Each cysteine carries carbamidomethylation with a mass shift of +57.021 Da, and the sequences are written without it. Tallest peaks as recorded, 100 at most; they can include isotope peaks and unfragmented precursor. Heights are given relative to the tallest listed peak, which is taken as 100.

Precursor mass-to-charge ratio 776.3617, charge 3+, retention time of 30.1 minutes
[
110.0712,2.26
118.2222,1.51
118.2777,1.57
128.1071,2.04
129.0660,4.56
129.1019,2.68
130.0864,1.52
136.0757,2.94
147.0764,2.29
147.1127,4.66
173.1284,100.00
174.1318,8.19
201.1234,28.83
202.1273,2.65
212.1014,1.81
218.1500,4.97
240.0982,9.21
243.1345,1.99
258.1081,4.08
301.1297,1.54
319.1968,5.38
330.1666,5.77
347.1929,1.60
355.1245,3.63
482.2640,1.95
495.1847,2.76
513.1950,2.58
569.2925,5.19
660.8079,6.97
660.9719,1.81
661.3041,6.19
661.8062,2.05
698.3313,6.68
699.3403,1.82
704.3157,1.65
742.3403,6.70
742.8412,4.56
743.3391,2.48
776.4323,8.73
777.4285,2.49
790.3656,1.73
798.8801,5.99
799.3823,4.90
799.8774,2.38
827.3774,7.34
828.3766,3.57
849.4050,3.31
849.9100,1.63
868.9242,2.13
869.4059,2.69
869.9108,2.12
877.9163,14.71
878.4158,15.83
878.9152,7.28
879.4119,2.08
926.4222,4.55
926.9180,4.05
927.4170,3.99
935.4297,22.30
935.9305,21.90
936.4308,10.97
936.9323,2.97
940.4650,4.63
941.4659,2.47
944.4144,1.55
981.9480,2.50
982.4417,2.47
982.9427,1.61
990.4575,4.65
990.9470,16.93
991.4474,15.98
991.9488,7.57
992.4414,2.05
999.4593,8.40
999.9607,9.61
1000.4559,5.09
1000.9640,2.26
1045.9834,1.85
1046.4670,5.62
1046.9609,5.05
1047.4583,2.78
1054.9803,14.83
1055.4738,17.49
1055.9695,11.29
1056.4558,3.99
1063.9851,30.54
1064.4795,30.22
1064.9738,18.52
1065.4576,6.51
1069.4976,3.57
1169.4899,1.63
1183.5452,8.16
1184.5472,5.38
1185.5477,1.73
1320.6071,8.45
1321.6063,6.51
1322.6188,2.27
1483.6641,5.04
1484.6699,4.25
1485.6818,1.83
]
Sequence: SIEQDGTLYHNELEESYTAK
Confidence in the match: 99%
Close rivals: none found
Calculated mass: 2326.0601 Da
Mass error: +1.4 ppm
Matched intensity: 90%
Cleavages seen: 18 of 19
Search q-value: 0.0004
Measured neutral mass: 2326.063 Da
Peptide ends: one end was not made by the enzyme
Explained peaks: 110.0712: imm. H; 129.1019: y1-H2O; 130.0864: y1-NH3; 136.0757: imm. Y; 147.1127: y1; 173.1284: a2; 174.1318: a2 iso1; 201.1234: b2; 202.1273: b2 iso1; 218.1500: y2; 240.0982: internal EQ-H2O; 243.1345: internal IE; 258.1081: internal EQ; 301.1297: internal YH; 319.1968: y3; 330.1666: b3; 482.2640: y4; 569.2925: y5; 660.8079: y11++; 661.3041: y11++ iso1; 661.8062: y11++ iso2; 698.3313: y6; 699.3403: y6 iso1; 742.3403: y12++; 742.8412: y12++ iso1; 743.3391: y12++ iso2; 790.3656: y13-NH3++; 798.8801: y13++; 799.3823: y13++ iso1; 799.8774: y13++ iso2; 827.3774: y7; 828.3766: y7 iso1; 849.4050: y14++; 849.9100: y14++ iso1; 869.4059: y15-NH3++; 869.9108: y15-NH3++ iso1; 877.9163: y15++; 878.4158: y15++ iso1; 878.9152: y15++ iso2; 879.4119: y15++ iso3; 926.4222: y16-H2O++; 926.9180: y16-H2O++ iso1; 927.4170: y16-H2O++ iso2; 935.4297: y16++; 935.9305: y16++ iso1; 936.4308: y16++ iso2; 936.9323: y16++ iso3; 940.4650: y8; 941.4659: y8 iso1; 990.9470: y17-NH3++; 991.4474: y17-NH3++ iso1; 991.9488: y17-NH3++ iso2; 999.4593: y17++; 999.9607: y17++ iso1; 1000.4559: y17++ iso2; 1000.9640: y17++ iso3; 1046.4670: b18-H2O++; 1046.9609: b18-H2O++ iso1; 1047.4583: b18-H2O++ iso2; 1054.9803: y18-H2O++; 1055.4738: y18-H2O++ iso1; 1055.9695: y18-H2O++ iso2; 1063.9851: y18++; 1064.4795: y18++ iso1; 1064.9738: y18++ iso2; 1069.4976: y9; 1183.5452: y10; 1184.5472: y10 iso1; 1185.5477: y10 iso2; 1320.6071: y11; 1321.6063: y11 iso1; 1322.6188: y11 iso2; 1483.6641: y12; 1484.6699: y12 iso1; 1485.6818: y12 iso2

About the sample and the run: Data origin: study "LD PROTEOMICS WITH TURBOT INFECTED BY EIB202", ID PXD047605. This one is from Scophthalmus maximus. Conditions of this sample: material: liver lipid droplets; time: 48 hours post-injection; treatment: PBS injection (control). The proteins were cleaved with trypsin. Instrument: Q Exactive HF, HCD.